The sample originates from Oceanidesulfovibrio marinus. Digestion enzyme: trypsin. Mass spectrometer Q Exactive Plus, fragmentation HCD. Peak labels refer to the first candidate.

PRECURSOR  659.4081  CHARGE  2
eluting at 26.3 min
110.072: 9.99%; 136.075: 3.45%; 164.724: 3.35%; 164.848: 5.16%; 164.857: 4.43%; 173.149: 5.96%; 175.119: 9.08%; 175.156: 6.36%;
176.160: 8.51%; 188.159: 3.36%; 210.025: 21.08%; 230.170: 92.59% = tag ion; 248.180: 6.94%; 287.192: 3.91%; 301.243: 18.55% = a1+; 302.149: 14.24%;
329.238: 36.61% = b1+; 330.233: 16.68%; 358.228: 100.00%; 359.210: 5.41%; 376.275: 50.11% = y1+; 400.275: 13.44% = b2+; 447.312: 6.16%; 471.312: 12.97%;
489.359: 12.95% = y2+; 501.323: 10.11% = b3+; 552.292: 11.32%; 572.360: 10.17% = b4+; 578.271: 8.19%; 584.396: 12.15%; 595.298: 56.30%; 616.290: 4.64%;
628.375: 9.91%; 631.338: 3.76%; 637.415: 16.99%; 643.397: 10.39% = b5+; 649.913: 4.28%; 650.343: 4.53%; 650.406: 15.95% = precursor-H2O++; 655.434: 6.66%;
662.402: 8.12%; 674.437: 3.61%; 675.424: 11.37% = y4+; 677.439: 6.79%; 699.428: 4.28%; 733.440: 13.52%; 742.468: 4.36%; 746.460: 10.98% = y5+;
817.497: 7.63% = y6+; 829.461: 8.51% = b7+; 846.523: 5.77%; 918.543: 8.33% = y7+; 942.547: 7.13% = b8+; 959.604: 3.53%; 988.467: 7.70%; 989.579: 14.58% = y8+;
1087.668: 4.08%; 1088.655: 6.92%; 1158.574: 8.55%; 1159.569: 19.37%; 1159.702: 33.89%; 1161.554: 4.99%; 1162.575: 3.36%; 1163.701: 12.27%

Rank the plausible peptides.
(+229.16)-VATAAGEIK(+229.16) (0.90)

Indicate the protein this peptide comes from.
MerR family transcriptional regulator (E8L03_00330, A0ABX6NA40), residues 854 to 862.